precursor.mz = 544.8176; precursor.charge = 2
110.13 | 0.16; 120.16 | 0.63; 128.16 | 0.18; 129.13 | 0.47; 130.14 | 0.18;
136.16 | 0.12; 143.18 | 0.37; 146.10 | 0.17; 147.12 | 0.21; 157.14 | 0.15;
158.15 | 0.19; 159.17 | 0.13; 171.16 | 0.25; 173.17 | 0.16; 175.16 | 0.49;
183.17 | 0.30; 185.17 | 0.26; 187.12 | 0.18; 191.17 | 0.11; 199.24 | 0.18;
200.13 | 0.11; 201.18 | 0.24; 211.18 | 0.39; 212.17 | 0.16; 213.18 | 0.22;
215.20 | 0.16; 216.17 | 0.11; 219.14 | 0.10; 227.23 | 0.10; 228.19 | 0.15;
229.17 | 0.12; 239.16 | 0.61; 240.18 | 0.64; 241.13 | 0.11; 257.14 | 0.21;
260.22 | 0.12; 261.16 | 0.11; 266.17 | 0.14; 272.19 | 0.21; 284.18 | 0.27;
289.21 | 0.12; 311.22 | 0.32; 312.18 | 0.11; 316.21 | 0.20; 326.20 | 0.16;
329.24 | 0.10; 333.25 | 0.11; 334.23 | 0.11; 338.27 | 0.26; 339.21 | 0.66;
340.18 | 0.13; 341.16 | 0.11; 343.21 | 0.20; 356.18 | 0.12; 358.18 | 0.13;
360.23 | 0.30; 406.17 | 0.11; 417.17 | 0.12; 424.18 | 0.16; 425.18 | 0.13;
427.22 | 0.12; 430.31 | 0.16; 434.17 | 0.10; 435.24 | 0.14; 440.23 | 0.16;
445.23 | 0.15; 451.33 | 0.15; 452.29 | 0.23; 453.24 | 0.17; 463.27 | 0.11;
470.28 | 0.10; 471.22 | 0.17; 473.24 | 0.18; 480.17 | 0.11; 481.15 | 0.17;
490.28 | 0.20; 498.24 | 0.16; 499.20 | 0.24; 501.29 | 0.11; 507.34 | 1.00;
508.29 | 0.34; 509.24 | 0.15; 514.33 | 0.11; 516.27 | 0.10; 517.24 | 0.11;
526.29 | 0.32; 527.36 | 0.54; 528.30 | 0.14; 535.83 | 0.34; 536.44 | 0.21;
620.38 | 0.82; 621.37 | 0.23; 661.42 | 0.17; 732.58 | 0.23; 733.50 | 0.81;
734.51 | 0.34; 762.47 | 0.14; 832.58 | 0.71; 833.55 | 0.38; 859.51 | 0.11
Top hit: QQVLIFANR - 99%
PTMs: none; Chemical formula: C49H81N15O13; Calculated monoisotopic mass: 1087.6138 Da; Explained intensity: 45%; Bonds covered: 7 of 8; Source protein: RNA helicase (Tb08.10J17.450, Q581A3); Residues: 548-556; Organism: Trypanosoma brucei
Marked peaks: 175.16 -> y1 | 289.21 -> y2 | 360.23 -> y3 | 507.34 -> y4 | 620.38 -> y5 | 733.50 -> y6 | 832.58 -> y7 | 257.14 -> b2 | 356.18 -> b3 | 157.14 -> y1-H2O | 158.15 -> y1-NH3 | 272.19 -> y2-NH3 | 343.21 -> y3-NH3 | 490.28 -> y4-NH3 | 239.16 -> b2-H2O | 240.18 -> b2-NH3 | 338.27 -> b3-H2O | 339.21 -> b3-NH3 | 451.33 -> b4-H2O | 452.29 -> b4-NH3 | 535.83 -> precursor-H2O++ | 120.16 -> immonium F | 508.29 -> y4 isotope | 621.37 -> y5 isotope | 734.51 -> y6 isotope | 833.55 -> y7 isotope

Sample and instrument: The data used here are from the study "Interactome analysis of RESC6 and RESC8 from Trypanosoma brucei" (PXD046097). organism=Trypanosoma brucei. Sample details: strain: procyclic form 29-13; material: mitochondrial extract; extract: streptavidin pulldown of biotinylated proteins; genotype: RESC6-TurboID, RESC14 RNAi. The peptides result from digestion with trypsin. Setup: Orbitrap Fusion Lumos, HCD. Fragment m/z values are accurate only to about 0.5.